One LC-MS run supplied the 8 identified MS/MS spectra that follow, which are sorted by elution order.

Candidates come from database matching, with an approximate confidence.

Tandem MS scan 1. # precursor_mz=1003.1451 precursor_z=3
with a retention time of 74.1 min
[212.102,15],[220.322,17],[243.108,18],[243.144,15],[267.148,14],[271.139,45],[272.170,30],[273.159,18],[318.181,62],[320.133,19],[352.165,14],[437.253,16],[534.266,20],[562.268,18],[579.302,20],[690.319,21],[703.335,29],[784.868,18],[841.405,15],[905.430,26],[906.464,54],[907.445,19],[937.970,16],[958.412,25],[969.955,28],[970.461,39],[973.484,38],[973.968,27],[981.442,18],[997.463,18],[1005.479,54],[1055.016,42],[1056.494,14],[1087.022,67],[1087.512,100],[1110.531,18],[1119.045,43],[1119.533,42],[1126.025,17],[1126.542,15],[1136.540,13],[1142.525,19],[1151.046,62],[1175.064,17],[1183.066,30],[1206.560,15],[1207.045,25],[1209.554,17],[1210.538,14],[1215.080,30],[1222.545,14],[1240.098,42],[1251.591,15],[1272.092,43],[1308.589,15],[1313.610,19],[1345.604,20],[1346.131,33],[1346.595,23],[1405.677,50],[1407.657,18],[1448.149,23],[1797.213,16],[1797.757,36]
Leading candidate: IGFFNQQYAEQLRM(+15.99)EETPTEYLQR (prob. 99%)
Modifications: oxidation on M14; Chemical formula: C133H199N35O43S; Calculated mass: 3006.4182 Da; Matched intensity: 51%; Observed mass: 3006.413 Da
Ion assignments:
[212.102,15] <n/a>,[220.322,17] <n/a>,[243.108,18] <n/a>,[243.144,15] <n/a>,[267.148,14] <n/a>,[271.139,45] <n/a>,[272.170,30] <n/a>,[273.159,18] <n/a>,[318.181,62] <b3>,[320.133,19] <n/a>,[352.165,14] <int. GFF>,[437.253,16] <n/a>,[534.266,20] <n/a>,[562.268,18] <b5-NH3>,[579.302,20] <b5>,[690.319,21] <b6-NH3>,[703.335,29] <n/a>,[784.868,18] <y12^2>,[841.405,15] <y13^2>,[905.430,26] <y14^2>,[906.464,54] <y7>,[907.445,19] <n/a>,[937.970,16] <n/a>,[958.412,25] <n/a>,[969.955,28] <y15^2>,[970.461,39] <y15^2 M+1>,[973.484,38] <y16-CH4SO^2>,[973.968,27] <n/a>,[981.442,18] <b8-NH3>,[997.463,18] <precursor-NH3^3>,[1005.479,54] <y16^2>,[1055.016,42] <y17-CH4SO^2>,[1056.494,14] <n/a>,[1087.022,67] <y17^2>,[1087.512,100] <n/a>,[1110.531,18] <n/a>,[1119.045,43] <y18-CH4SO^2>,[1119.533,42] <y9-NH3>,[1126.025,17] <n/a>,[1126.542,15] <n/a>,[1136.540,13] <y9>,[1142.525,19] <y18-NH3^2>,[1151.046,62] <y18^2>,[1175.064,17] <n/a>,[1183.066,30] <n/a>,[1206.560,15] <b20-NH3^2>,[1207.045,25] <n/a>,[1209.554,17] <n/a>,[1210.538,14] <n/a>,[1215.080,30] <b20^2>,[1222.545,14] <n/a>,[1240.098,42] <y20-CH4SO^2>,[1251.591,15] <n/a>,[1272.092,43] <y20^2>,[1308.589,15] <b11-H2O>,[1313.610,19] <n/a>,[1345.604,20] <y21^2>,[1346.131,33] <n/a>,[1346.595,23] <n/a>,[1405.677,50] <n/a>,[1407.657,18] <n/a>,[1448.149,23] <n/a>,[1797.213,16] <n/a>,[1797.757,36] <n/a>

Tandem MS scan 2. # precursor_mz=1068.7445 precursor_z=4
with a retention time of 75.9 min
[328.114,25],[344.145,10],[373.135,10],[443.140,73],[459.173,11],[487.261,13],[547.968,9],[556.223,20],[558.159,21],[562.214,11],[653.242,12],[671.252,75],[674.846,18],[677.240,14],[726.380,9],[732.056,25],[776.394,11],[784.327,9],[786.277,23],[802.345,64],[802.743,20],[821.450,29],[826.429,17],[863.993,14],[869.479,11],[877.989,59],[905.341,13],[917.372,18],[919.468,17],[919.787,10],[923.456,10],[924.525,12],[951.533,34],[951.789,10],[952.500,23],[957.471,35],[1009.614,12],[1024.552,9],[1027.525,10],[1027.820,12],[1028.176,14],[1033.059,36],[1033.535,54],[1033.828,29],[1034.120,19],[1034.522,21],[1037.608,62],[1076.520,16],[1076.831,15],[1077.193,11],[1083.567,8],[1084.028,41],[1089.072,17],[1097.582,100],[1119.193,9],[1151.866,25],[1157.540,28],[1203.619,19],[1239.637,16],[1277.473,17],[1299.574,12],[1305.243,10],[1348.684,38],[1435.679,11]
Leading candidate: QQALLRPRPGQATSHIFYEPDAYDDLDQEDPDDDLDI (prob. 90%)
Modifications: none; Chemical formula: C185H275N49O68; Calculated mass: 4270.9567 Da; Matched intensity: 55%; Observed mass: 4270.949 Da
Ion assignments:
[328.114,25] <int. DPD>,[344.145,10] <int. DDL>,[373.135,10] <int. DQE>,[443.140,73] <int. DPDD>,[459.173,11] <int. DDLD>,[487.261,13] <n/a>,[547.968,9] <b15^3>,[556.223,20] <int. PDDDL>,[558.159,21] <n/a>,[562.214,11] <int. PDAYD>,[653.242,12] <n/a>,[671.252,75] <int. PDDDLD>,[674.846,18] <n/a>,[677.240,14] <int. PDAYDD>,[726.380,9] <n/a>,[732.056,25] <b19^3>,[776.394,11] <n/a>,[784.327,9] <y7-H2O>,[786.277,23] <n/a>,[802.345,64] <y7>,[802.743,20] <b21^3>,[821.450,29] <b15^2>,[826.429,17] <b22^3>,[863.993,14] <n/a>,[869.479,11] <b16-NH3^2>,[877.989,59] <b16^2>,[905.341,13] <n/a>,[917.372,18] <y8>,[919.468,17] <n/a>,[919.787,10] <n/a>,[923.456,10] <n/a>,[924.525,12] <n/a>,[951.533,34] <b17^2>,[951.789,10] <n/a>,[952.500,23] <n/a>,[957.471,35] <b25^3>,[1009.614,12] <n/a>,[1024.552,9] <b18-NH3^2>,[1027.525,10] <n/a>,[1027.820,12] <n/a>,[1028.176,14] <n/a>,[1033.059,36] <b18^2>,[1033.535,54] <n/a>,[1033.828,29] <n/a>,[1034.120,19] <n/a>,[1034.522,21] <n/a>,[1037.608,62] <n/a>,[1076.520,16] <n/a>,[1076.831,15] <n/a>,[1077.193,11] <n/a>,[1083.567,8] <n/a>,[1084.028,41] <n/a>,[1089.072,17] <b19-NH3^2>,[1097.582,100] <b19^2>,[1119.193,9] <b29^3>,[1151.866,25] <n/a>,[1157.540,28] <b30^3>,[1203.619,19] <b21^2>,[1239.637,16] <n/a>,[1277.473,17] <n/a>,[1299.574,12] <n/a>,[1305.243,10] <n/a>,[1348.684,38] <n/a>,[1435.679,11] <b25^2>
Probable co-eluting peptide: RVVLGDGVQLPPGDYSTTPGGTLFSTTPGGTR (3+, m/z 1068.55): 487.261 [y5], 776.394 [y8], 923.456 [y9], 924.525 [b9], 1037.608 [b10], 1348.684 [y14]

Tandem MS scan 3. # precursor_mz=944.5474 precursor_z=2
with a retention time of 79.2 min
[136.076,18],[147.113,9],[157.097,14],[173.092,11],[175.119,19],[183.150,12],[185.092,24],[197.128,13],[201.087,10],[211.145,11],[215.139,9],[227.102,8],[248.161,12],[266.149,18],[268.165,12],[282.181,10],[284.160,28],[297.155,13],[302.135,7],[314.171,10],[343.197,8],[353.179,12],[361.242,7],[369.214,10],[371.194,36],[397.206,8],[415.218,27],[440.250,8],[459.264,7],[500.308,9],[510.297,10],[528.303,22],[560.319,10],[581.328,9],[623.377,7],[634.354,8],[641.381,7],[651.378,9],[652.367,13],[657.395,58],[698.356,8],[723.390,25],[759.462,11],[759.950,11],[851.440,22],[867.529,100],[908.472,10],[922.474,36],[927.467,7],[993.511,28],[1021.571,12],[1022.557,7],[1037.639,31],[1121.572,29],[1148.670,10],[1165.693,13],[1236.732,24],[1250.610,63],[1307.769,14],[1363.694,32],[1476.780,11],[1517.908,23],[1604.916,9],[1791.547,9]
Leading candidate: SPVSPLAAQGIPLPAQLTK (prob. 99%)
Modifications: none; Chemical formula: C86H146N22O25; Calculated mass: 1887.0829 Da; Matched intensity: 55%; Observed mass: 1887.080 Da
Ion assignments:
[136.076,18] <n/a>,[147.113,9] <y1>,[157.097,14] <a2>,[173.092,11] <n/a>,[175.119,19] <n/a>,[183.150,12] <int. PL-CO>,[185.092,24] <b2>,[197.128,13] <int. PV>,[201.087,10] <n/a>,[211.145,11] <int. PL>,[215.139,9] <int. LT>,[227.102,8] <n/a>,[248.161,12] <y2>,[266.149,18] <b3-H2O>,[268.165,12] <int. GIP>,[282.181,10] <int. PLA>,[284.160,28] <b3>,[297.155,13] <int. PAQ>,[302.135,7] <n/a>,[314.171,10] <n/a>,[343.197,8] <a4>,[353.179,12] <b4-H2O>,[361.242,7] <y3>,[369.214,10] <int. SPLA>,[371.194,36] <b4>,[397.206,8] <n/a>,[415.218,27] <n/a>,[440.250,8] <n/a>,[459.264,7] <n/a>,[500.308,9] <n/a>,[510.297,10] <n/a>,[528.303,22] <n/a>,[560.319,10] <n/a>,[581.328,9] <b6>,[623.377,7] <n/a>,[634.354,8] <b7-H2O>,[641.381,7] <n/a>,[651.378,9] <n/a>,[652.367,13] <b7>,[657.395,58] <y6>,[698.356,8] <n/a>,[723.390,25] <n/a>,[759.462,11] <y15^2>,[759.950,11] <n/a>,[851.440,22] <n/a>,[867.529,100] <y8>,[908.472,10] <b10>,[922.474,36] <n/a>,[927.467,7] <n/a>,[993.511,28] <n/a>,[1021.571,12] <b11>,[1022.557,7] <n/a>,[1037.639,31] <y10>,[1121.572,29] <n/a>,[1148.670,10] <y11-NH3>,[1165.693,13] <y11>,[1236.732,24] <y12>,[1250.610,63] <n/a>,[1307.769,14] <y13>,[1363.694,32] <n/a>,[1476.780,11] <n/a>,[1517.908,23] <y15>,[1604.916,9] <y16>,[1791.547,9] <n/a>

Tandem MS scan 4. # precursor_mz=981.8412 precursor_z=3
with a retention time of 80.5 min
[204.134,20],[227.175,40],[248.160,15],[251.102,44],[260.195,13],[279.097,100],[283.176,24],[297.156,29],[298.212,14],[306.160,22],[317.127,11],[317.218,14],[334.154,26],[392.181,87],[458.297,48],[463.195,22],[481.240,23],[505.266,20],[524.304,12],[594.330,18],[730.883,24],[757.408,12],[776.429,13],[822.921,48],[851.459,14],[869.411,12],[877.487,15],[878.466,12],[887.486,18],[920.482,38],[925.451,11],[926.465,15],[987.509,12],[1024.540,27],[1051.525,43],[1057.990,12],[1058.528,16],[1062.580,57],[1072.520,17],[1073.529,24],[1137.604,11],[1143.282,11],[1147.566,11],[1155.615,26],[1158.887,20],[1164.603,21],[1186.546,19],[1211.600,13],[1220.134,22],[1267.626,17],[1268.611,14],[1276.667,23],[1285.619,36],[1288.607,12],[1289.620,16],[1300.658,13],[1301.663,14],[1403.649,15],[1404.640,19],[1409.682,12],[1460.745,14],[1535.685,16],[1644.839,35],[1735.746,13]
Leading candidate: DYILEGEPGKVSNLQYLHSYLTYIK (prob. 90%)
Modifications: none; Chemical formula: C137H207N31O41; Calculated mass: 2942.5066 Da; Matched intensity: 34%; Observed mass: 2942.502 Da
Ion assignments:
[204.134,20] <n/a>,[227.175,40] <n/a>,[248.160,15] <n/a>,[251.102,44] <a2>,[260.195,13] <y2>,[279.097,100] <b2>,[283.176,24] <int. PGK>,[297.156,29] <n/a>,[298.212,14] <n/a>,[306.160,22] <n/a>,[317.127,11] <n/a>,[317.218,14] <n/a>,[334.154,26] <n/a>,[392.181,87] <b3>,[458.297,48] <n/a>,[463.195,22] <n/a>,[481.240,23] <n/a>,[505.266,20] <b4>,[524.304,12] <y4>,[594.330,18] <n/a>,[730.883,24] <n/a>,[757.408,12] <n/a>,[776.429,13] <n/a>,[822.921,48] <n/a>,[851.459,14] <n/a>,[869.411,12] <n/a>,[877.487,15] <n/a>,[878.466,12] <n/a>,[887.486,18] <y7>,[920.482,38] <n/a>,[925.451,11] <n/a>,[926.465,15] <n/a>,[987.509,12] <n/a>,[1024.540,27] <y8>,[1051.525,43] <n/a>,[1057.990,12] <n/a>,[1058.528,16] <n/a>,[1062.580,57] <y18^2>,[1072.520,17] <b19^2>,[1073.529,24] <n/a>,[1137.604,11] <n/a>,[1143.282,11] <n/a>,[1147.566,11] <n/a>,[1155.615,26] <y20^2>,[1158.887,20] <n/a>,[1164.603,21] <n/a>,[1186.546,19] <n/a>,[1211.600,13] <y21-NH3^2>,[1220.134,22] <y21^2>,[1267.626,17] <n/a>,[1268.611,14] <n/a>,[1276.667,23] <y22^2>,[1285.619,36] <n/a>,[1288.607,12] <n/a>,[1289.620,16] <n/a>,[1300.658,13] <n/a>,[1301.663,14] <n/a>,[1403.649,15] <n/a>,[1404.640,19] <n/a>,[1409.682,12] <n/a>,[1460.745,14] <n/a>,[1535.685,16] <n/a>,[1644.839,35] <n/a>,[1735.746,13] <n/a>

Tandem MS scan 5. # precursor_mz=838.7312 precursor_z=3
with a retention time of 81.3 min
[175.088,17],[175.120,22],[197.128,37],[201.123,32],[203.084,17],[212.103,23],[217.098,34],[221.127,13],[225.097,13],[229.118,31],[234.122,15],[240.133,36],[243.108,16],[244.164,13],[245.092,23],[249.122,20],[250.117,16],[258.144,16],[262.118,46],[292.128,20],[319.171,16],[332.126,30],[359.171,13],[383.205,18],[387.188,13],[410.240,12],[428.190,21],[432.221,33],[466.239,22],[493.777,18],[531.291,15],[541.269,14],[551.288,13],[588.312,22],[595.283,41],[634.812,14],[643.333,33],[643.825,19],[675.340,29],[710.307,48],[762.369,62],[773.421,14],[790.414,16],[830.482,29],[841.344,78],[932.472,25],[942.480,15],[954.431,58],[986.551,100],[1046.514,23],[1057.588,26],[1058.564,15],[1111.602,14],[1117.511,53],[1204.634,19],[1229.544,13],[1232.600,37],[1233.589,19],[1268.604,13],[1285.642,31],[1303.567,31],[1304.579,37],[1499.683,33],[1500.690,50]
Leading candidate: ESGFSYPNFSLPAANGLSSGVGGGGGK (prob. 90%)
Modifications: none; Chemical formula: C110H164N30O38; Calculated mass: 2513.1823 Da; Matched intensity: 18%; Observed mass: 2513.172 Da
Ion assignments:
[175.088,17] <n/a>,[175.120,22] <n/a>,[197.128,37] <n/a>,[201.123,32] <n/a>,[203.084,17] <n/a>,[212.103,23] <n/a>,[217.098,34] <n/a>,[221.127,13] <n/a>,[225.097,13] <n/a>,[229.118,31] <n/a>,[234.122,15] <n/a>,[240.133,36] <n/a>,[243.108,16] <n/a>,[244.164,13] <n/a>,[245.092,23] <n/a>,[249.122,20] <n/a>,[250.117,16] <n/a>,[258.144,16] <n/a>,[262.118,46] <n/a>,[292.128,20] <n/a>,[319.171,16] <n/a>,[332.126,30] <n/a>,[359.171,13] <n/a>,[383.205,18] <n/a>,[387.188,13] <n/a>,[410.240,12] <n/a>,[428.190,21] <n/a>,[432.221,33] <y6>,[466.239,22] <n/a>,[493.777,18] <n/a>,[531.291,15] <y7>,[541.269,14] <n/a>,[551.288,13] <n/a>,[588.312,22] <y8>,[595.283,41] <n/a>,[634.812,14] <y16-NH3^2>,[643.333,33] <y16^2>,[643.825,19] <n/a>,[675.340,29] <y9>,[710.307,48] <n/a>,[762.369,62] <y10>,[773.421,14] <n/a>,[790.414,16] <n/a>,[830.482,29] <n/a>,[841.344,78] <n/a>,[932.472,25] <y12>,[942.480,15] <n/a>,[954.431,58] <n/a>,[986.551,100] <n/a>,[1046.514,23] <y13>,[1057.588,26] <n/a>,[1058.564,15] <n/a>,[1111.602,14] <n/a>,[1117.511,53] <n/a>,[1204.634,19] <n/a>,[1229.544,13] <b11>,[1232.600,37] <n/a>,[1233.589,19] <n/a>,[1268.604,13] <y16-NH3>,[1285.642,31] <y16>,[1303.567,31] <n/a>,[1304.579,37] <n/a>,[1499.683,33] <n/a>,[1500.690,50] <n/a>
Probable co-eluting peptide: FNQTYQLAHGTAEEKMPVWYIMDEFGSR (4+, m/z 837.89): 175.120 [y1], 262.118 [b2], 319.171 [y3], 466.239 [y4], 595.283 [y5], 710.307 [y6], 841.344 [y7], 954.431 [y8], 1303.567 [y10]

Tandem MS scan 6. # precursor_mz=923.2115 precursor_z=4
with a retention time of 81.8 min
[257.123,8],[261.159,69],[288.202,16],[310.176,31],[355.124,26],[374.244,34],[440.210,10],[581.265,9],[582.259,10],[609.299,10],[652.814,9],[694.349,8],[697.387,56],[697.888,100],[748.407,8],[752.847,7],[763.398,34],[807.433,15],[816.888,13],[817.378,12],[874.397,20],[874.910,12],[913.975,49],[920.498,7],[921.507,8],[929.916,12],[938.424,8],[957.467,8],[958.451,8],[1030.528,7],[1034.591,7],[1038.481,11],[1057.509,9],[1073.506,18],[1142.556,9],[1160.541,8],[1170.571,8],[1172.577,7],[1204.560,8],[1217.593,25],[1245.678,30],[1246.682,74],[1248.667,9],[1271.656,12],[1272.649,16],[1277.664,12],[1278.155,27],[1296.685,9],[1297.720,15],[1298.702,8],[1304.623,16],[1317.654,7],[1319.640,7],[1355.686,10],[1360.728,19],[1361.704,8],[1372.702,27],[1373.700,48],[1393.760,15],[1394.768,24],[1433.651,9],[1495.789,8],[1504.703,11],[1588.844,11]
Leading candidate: FLLVGDSDVGKGEILASLQDGAAESPYGHPAGIDYK (prob. 90%)
Modifications: none; Chemical formula: C165H253N41O55; Calculated mass: 3688.8261 Da; Matched intensity: 29%; Observed mass: 3688.817 Da
Ion assignments:
[257.123,8] <n/a>,[261.159,69] <b2>,[288.202,16] <n/a>,[310.176,31] <y2>,[355.124,26] <n/a>,[374.244,34] <b3>,[440.210,10] <n/a>,[581.265,9] <n/a>,[582.259,10] <n/a>,[609.299,10] <y11^2>,[652.814,9] <y12^2>,[694.349,8] <n/a>,[697.387,56] <n/a>,[697.888,100] <n/a>,[748.407,8] <n/a>,[752.847,7] <y14^2>,[763.398,34] <y7>,[807.433,15] <n/a>,[816.888,13] <y16^2>,[817.378,12] <n/a>,[874.397,20] <y17^2>,[874.910,12] <n/a>,[913.975,49] <n/a>,[920.498,7] <n/a>,[921.507,8] <n/a>,[929.916,12] <y18-NH3^2>,[938.424,8] <y18^2>,[957.467,8] <y9>,[958.451,8] <n/a>,[1030.528,7] <n/a>,[1034.591,7] <n/a>,[1038.481,11] <y20^2>,[1057.509,9] <n/a>,[1073.506,18] <n/a>,[1142.556,9] <n/a>,[1160.541,8] <n/a>,[1170.571,8] <n/a>,[1172.577,7] <n/a>,[1204.560,8] <n/a>,[1217.593,25] <y11>,[1245.678,30] <n/a>,[1246.682,74] <n/a>,[1248.667,9] <n/a>,[1271.656,12] <n/a>,[1272.649,16] <n/a>,[1277.664,12] <n/a>,[1278.155,27] <n/a>,[1296.685,9] <n/a>,[1297.720,15] <n/a>,[1298.702,8] <n/a>,[1304.623,16] <y12>,[1317.654,7] <b13>,[1319.640,7] <n/a>,[1355.686,10] <n/a>,[1360.728,19] <n/a>,[1361.704,8] <n/a>,[1372.702,27] <n/a>,[1373.700,48] <n/a>,[1393.760,15] <n/a>,[1394.768,24] <n/a>,[1433.651,9] <y13>,[1495.789,8] <n/a>,[1504.703,11] <y14>,[1588.844,11] <n/a>

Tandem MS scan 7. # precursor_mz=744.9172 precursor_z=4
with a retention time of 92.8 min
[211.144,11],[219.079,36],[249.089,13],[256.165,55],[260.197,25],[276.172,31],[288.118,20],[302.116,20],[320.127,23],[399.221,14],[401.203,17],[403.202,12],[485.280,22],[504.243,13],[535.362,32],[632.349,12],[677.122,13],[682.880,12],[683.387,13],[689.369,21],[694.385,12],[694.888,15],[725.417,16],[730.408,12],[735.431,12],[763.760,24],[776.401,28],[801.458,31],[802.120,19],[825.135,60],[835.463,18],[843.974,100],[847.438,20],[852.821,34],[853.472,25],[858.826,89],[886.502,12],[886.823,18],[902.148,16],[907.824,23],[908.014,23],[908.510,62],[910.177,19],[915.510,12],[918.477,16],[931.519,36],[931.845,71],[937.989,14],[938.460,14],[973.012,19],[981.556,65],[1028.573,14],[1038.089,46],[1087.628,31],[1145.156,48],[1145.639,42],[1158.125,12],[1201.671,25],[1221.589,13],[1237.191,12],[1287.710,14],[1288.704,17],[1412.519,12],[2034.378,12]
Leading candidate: ALAM(+15.99)TALDVIFKPELLEGIREDFKLK (prob. 99%)
Modifications: oxidation on M4; Chemical formula: C137H226N32O39S; Calculated mass: 2975.6406 Da; Matched intensity: 64%; Observed mass: 2975.640 Da
Ion assignments:
[211.144,11] <n/a>,[219.079,36] <int. AM(+15.99)>,[249.089,13] <int. M(+15.99)T>,[256.165,55] <b3>,[260.197,25] <y2>,[276.172,31] <int. FK>,[288.118,20] <n/a>,[302.116,20] <int. AM(+15.99)T-H2O>,[320.127,23] <int. AM(+15.99)T>,[399.221,14] <int. ALDV>,[401.203,17] <int. TALD>,[403.202,12] <b4>,[485.280,22] <n/a>,[504.243,13] <b5>,[535.362,32] <y4>,[632.349,12] <n/a>,[677.122,13] <n/a>,[682.880,12] <n/a>,[683.387,13] <n/a>,[689.369,21] <n/a>,[694.385,12] <b13^2>,[694.888,15] <b13^2 M+1>,[725.417,16] <y18^3>,[730.408,12] <n/a>,[735.431,12] <n/a>,[763.760,24] <y19^3>,[776.401,28] <n/a>,[801.458,31] <y20^3>,[802.120,19] <n/a>,[825.135,60] <y21^3>,[835.463,18] <y14-NH3^2>,[843.974,100] <y14^2>,[847.438,20] <n/a>,[852.821,34] <n/a>,[853.472,25] <n/a>,[858.826,89] <y22^3>,[886.502,12] <n/a>,[886.823,18] <n/a>,[902.148,16] <n/a>,[907.824,23] <y23^3>,[908.014,23] <y15^2>,[908.510,62] <n/a>,[910.177,19] <n/a>,[915.510,12] <n/a>,[918.477,16] <n/a>,[931.519,36] <y24^3>,[931.845,71] <y24^3 M+1>,[937.989,14] <n/a>,[938.460,14] <n/a>,[973.012,19] <n/a>,[981.556,65] <y16^2>,[1028.573,14] <n/a>,[1038.089,46] <y17^2>,[1087.628,31] <y18^2>,[1145.156,48] <y19^2>,[1145.639,42] <n/a>,[1158.125,12] <n/a>,[1201.671,25] <y20^2>,[1221.589,13] <n/a>,[1237.191,12] <y21^2>,[1287.710,14] <y22^2>,[1288.704,17] <n/a>,[1412.519,12] <n/a>,[2034.378,12] <n/a>

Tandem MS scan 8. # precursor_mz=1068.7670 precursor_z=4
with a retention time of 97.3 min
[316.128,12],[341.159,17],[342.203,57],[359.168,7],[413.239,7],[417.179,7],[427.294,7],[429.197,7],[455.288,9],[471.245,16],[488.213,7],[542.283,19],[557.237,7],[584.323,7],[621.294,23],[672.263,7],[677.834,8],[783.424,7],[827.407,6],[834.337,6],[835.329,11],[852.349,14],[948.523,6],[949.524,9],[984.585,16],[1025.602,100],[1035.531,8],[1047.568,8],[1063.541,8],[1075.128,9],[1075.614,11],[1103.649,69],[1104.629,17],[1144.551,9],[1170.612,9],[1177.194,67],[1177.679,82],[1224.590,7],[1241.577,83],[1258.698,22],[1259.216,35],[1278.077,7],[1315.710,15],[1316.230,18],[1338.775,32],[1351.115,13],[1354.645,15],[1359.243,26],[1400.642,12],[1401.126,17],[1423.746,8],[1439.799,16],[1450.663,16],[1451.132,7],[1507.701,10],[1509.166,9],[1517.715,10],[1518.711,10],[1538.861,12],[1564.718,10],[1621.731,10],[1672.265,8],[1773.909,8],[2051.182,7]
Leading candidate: IDLIEAGAFTNLDVVFMAHPSQENAAYLPDMAEHDVTVK (prob. 90%)
Modifications: none; Chemical formula: C190H291N47O61S2; Calculated mass: 4271.0555 Da; Matched intensity: 25%; Observed mass: 4271.039 Da
Ion assignments:
[316.128,12] <n/a>,[341.159,17] <n/a>,[342.203,57] <b3>,[359.168,7] <n/a>,[413.239,7] <n/a>,[417.179,7] <n/a>,[427.294,7] <n/a>,[429.197,7] <n/a>,[455.288,9] <b4>,[471.245,16] <int. DLIE>,[488.213,7] <n/a>,[542.283,19] <n/a>,[557.237,7] <n/a>,[584.323,7] <b5>,[621.294,23] <y11^2>,[672.263,7] <n/a>,[677.834,8] <y12^2>,[783.424,7] <b8>,[827.407,6] <n/a>,[834.337,6] <n/a>,[835.329,11] <n/a>,[852.349,14] <n/a>,[948.523,6] <n/a>,[949.524,9] <n/a>,[984.585,16] <n/a>,[1025.602,100] <n/a>,[1035.531,8] <n/a>,[1047.568,8] <n/a>,[1063.541,8] <n/a>,[1075.128,9] <n/a>,[1075.614,11] <n/a>,[1103.649,69] <n/a>,[1104.629,17] <n/a>,[1144.551,9] <y10>,[1170.612,9] <n/a>,[1177.194,67] <n/a>,[1177.679,82] <n/a>,[1224.590,7] <n/a>,[1241.577,83] <y11>,[1258.698,22] <n/a>,[1259.216,35] <n/a>,[1278.077,7] <n/a>,[1315.710,15] <n/a>,[1316.230,18] <n/a>,[1338.775,32] <n/a>,[1351.115,13] <y24^2>,[1354.645,15] <y12>,[1359.243,26] <n/a>,[1400.642,12] <y25^2>,[1401.126,17] <n/a>,[1423.746,8] <n/a>,[1439.799,16] <n/a>,[1450.663,16] <n/a>,[1451.132,7] <n/a>,[1507.701,10] <y27^2>,[1509.166,9] <n/a>,[1517.715,10] <y13>,[1518.711,10] <y13 M+1>,[1538.861,12] <n/a>,[1564.718,10] <n/a>,[1621.731,10] <n/a>,[1672.265,8] <n/a>,[1773.909,8] <n/a>,[2051.182,7] <n/a>
Probable co-eluting peptide: ATWESNYFGVPLTTVVTPEKPIPIFIER (3+, m/z 1068.90): 359.168 [b3], 488.213 [b4], 852.349 [b7], 984.585 [y8], 1338.775 [y11]

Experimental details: The sample derives from Homo sapiens. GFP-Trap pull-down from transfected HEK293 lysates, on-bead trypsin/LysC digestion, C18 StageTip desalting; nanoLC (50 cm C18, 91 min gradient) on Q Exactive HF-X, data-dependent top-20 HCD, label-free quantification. Conditions of this sample: strain: HEK293; material: cell lysate; extract: GFP-Trap affinity pull-down. Enzyme used for proteolysis: trypsin. Instrument: Q Exactive HF-X; fragmentation: HCD.